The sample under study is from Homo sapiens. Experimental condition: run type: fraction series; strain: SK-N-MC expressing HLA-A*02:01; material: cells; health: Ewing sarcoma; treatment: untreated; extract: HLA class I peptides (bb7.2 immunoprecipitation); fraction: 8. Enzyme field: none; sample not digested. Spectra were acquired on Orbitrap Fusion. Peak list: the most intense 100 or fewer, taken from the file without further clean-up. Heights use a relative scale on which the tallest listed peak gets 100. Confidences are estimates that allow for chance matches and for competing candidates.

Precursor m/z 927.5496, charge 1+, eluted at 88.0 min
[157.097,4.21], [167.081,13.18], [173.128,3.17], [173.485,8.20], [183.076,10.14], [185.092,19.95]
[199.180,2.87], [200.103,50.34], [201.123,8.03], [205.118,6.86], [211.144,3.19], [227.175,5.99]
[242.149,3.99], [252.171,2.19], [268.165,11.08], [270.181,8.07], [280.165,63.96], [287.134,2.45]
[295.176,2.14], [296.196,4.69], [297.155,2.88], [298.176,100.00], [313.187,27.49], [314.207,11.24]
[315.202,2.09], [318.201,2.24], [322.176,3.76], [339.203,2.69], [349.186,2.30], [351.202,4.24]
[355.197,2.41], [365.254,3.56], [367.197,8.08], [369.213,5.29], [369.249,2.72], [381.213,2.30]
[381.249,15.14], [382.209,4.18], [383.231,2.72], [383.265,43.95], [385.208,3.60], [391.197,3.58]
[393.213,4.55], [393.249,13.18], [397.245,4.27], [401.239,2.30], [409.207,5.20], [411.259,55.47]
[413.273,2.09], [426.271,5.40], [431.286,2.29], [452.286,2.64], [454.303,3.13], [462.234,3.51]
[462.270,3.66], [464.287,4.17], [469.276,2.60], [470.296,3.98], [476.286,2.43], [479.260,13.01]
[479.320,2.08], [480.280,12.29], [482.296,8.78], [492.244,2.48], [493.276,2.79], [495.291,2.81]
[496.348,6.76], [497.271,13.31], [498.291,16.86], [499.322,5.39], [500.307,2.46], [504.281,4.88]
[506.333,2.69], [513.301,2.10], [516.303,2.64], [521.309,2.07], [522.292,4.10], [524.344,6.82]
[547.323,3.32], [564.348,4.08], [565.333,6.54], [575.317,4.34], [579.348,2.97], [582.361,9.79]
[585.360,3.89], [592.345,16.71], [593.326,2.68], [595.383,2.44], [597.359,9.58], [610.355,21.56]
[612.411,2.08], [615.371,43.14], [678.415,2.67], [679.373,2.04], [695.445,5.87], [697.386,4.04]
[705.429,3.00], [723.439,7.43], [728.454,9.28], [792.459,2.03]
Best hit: AQLPSLLSV
Confidence: confident
Competing matches: none
Modifications: none; Molecular formula: C42H74N10O13; Calculated monoisotopic mass: 926.5437 Da; Matched intensity: 58%; Bonds covered: 5 of 8; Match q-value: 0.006; From protein: Glutamine and serine-rich protein 1 (QSER1, Q2KHR3); Taxon: Homo sapiens; Precursor neutral mass: 926.542 Da; Stretches of unproven order: A1-Q2, P4-S5, S8-V9
Ions assigned:
200.10 → b2
205.12 → y2
280.17 → LPS-H2O internal
296.20 → SLL-H2O internal
298.18 → LPS internal
313.19 → b3
314.21 → SLL internal
318.20 → y3
339.20 → QLP internal
393.21 → b4-NH3
401.24 → SLLS internal
411.26 → LPSL internal
413.27 → y4-H2O
431.29 → y4
469.28 → a5
479.26 → b5-H2O
497.27 → b5
498.29 → PSLLS internal
500.31 → y5-H2O
582.36 → a6
592.35 → b6-H2O
593.33 → b6-NH3
597.36 → y6-H2O
610.36 → b6
615.37 → y6
695.45 → a7
705.43 → b7-H2O
723.44 → b7
728.45 → y7
792.46 → b8-H2O